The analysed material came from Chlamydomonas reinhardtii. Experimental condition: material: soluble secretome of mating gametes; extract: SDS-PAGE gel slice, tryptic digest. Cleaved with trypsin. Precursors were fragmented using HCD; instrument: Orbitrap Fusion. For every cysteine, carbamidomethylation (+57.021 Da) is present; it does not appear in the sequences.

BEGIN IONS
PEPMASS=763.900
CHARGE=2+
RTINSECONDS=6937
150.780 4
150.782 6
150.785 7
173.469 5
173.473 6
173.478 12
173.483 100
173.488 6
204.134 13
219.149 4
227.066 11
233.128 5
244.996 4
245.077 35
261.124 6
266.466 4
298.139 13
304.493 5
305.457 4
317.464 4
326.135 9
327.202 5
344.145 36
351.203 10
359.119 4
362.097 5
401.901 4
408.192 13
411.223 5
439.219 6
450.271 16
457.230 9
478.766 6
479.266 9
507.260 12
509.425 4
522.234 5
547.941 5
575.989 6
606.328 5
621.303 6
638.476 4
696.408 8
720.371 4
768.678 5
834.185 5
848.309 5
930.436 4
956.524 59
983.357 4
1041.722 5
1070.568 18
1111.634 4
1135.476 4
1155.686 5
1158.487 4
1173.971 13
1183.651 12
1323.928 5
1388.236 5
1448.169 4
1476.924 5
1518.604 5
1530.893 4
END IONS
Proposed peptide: EDVLNPYFVVFGK [firm]
PTMs: none
Formula: C74H107N15O20
Backbone bonds with an ion: 8 of 12
Observed mass: 1525.785 Da
Assignments:
- y8, 956.524
- b3, 344.145
- b2, 245.077
- y9, 1070.568
- y4, 450.271
- int. PYF, 408.192
- y2, 204.134
- int. PYFV, 507.260
- y10, 1183.651
- b2-H2O, 227.066
- y3, 351.203
- b3-H2O, 326.135
- b4, 457.230
- y6, 696.408
- b4-H2O, 439.219
- y8 2+, 478.766
- int. VLN, 327.202
- int. PYFVV, 606.328
- int. NPYF, 522.234